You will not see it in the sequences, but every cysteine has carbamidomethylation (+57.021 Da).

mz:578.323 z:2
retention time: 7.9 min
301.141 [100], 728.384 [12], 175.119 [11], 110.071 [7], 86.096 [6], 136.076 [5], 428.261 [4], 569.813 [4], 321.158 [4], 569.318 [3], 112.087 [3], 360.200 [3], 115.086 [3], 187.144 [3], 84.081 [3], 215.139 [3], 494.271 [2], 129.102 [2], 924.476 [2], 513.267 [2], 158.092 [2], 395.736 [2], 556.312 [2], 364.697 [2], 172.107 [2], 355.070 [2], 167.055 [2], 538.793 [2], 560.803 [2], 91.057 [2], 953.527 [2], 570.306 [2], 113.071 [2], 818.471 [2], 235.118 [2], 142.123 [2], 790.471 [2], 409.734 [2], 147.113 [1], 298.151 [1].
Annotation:
| m/z | ion |
|---|---|
| 175.119 | y1 +R |
| 494.271 | y4 +GVY |
| 728.384 | y6 +PH |
| 364.697 | y6²⁺ |
| 215.139 | b2 +LT |
| 428.261 | b4 +GR |
| 360.200 | b7²⁺ +PHG |
| 409.734 | b8²⁺ +V |
| 158.092 | y1-NH3 |
| 321.158 | y2-NH3 |
| 924.476 | y8-NH3 |
| 513.267 | y9-NH3²⁺ |
| 187.144 | a2 |
| 569.318 | prec-H2O²⁺ |
| 569.813 | prec-NH3²⁺ |
| 86.096 | imm(L/I) |
| 110.071 | imm(H) |
| 112.087 | imm(R-NH3) |
| 136.076 | imm(Y) |
Candidate sequences:
  LTGRPHGVYR, 99%
Modified residues: none | Elemental formula: C51H82N18O13 | Bond coverage: 6 of 9 | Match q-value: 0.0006 | Observed mass: 1154.631 Da | Residues whose order the peaks leave open: L1-T2, G3-R4, P5-H6

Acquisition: Proteins were digested with trypsin. Data were collected with HCD fragmentation on Q Exactive.